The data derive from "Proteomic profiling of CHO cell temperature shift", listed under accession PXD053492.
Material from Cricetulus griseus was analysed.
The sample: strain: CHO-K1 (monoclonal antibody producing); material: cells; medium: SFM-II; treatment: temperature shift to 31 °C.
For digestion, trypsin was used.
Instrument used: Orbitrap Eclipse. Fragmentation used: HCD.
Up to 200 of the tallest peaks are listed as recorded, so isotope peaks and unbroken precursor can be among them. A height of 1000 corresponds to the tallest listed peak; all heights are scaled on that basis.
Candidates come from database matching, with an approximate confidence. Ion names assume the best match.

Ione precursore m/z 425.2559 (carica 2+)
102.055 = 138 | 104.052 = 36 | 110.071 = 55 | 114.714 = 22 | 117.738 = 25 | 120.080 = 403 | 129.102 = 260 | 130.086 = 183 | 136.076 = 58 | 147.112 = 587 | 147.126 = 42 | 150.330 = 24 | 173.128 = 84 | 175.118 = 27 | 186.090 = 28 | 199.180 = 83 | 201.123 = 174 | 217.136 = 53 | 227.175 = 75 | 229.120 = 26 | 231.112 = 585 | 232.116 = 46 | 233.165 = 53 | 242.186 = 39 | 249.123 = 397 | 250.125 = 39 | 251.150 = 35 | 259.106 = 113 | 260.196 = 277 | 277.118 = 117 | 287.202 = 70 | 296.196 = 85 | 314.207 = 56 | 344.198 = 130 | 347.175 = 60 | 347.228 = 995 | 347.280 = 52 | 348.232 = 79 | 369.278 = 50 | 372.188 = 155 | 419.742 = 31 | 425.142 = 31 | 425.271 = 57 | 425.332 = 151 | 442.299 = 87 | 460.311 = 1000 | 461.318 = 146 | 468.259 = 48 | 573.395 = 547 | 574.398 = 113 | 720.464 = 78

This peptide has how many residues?
7 amino acid residues.

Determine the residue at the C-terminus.
That is lysine (K).

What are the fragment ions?
147.112: y_1
260.196: y_2
347.228: y_3
460.311: y_4
573.395: y_5
287.202: y_5²⁺
720.464: y_6
277.118: b_2
129.102: y_1-H2O
130.086: y_1-NH3
242.186: y_2-H2O
442.299: y_4-H2O
259.106: b_2-H2O
372.188: b_3-H2O
102.055: a_1
249.123: a_2
173.128: int. LS-CO
199.180: int. IL-CO
201.123: int. LS
227.175: int. IL
296.196: int. ILS-H2O
314.207: int. ILS
120.080: immonium F
250.125: a_2 iso1
348.232: y_3 iso1
461.318: y_4 iso1
574.398: y_5 iso1

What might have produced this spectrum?
- EFILSLK - 99%

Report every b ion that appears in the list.
b2.

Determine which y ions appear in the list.
y1, y2, y3, y4, y5 and y6.